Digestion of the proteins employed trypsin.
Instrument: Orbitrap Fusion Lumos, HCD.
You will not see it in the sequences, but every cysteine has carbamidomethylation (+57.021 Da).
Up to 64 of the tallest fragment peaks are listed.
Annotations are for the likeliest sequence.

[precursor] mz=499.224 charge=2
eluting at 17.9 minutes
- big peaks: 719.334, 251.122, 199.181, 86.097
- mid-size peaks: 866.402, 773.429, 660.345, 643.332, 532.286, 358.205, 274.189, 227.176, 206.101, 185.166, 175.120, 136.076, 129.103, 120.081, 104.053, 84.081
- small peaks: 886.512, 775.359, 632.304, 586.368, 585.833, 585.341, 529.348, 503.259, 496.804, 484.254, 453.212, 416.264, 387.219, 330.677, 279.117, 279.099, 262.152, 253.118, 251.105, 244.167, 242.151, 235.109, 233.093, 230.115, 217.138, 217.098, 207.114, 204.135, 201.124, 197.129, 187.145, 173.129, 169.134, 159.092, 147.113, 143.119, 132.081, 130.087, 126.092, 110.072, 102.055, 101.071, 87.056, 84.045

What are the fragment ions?
y1 +R at 175.12, y2 +V at 274.19, y4 +ND at 503.26, y5 +E at 632.30, y6 +S at 719.33, y7 +F at 866.40, b2 +MF at 279.12, a2 at 251.12, immonium E-H2O at 84.05, immonium N at 87.06, immonium E at 102.06, immonium M at 104.05, immonium F at 120.08

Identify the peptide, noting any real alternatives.
MFSENDVR - 99%

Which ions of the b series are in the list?
b2.

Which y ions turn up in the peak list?
y1, y2, y4, y5, y6 and y7.

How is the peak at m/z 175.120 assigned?
The ion at m/z 175.120 is y1, corresponding to the last residue (R), charge 1+.

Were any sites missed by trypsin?
Missed sites: 0.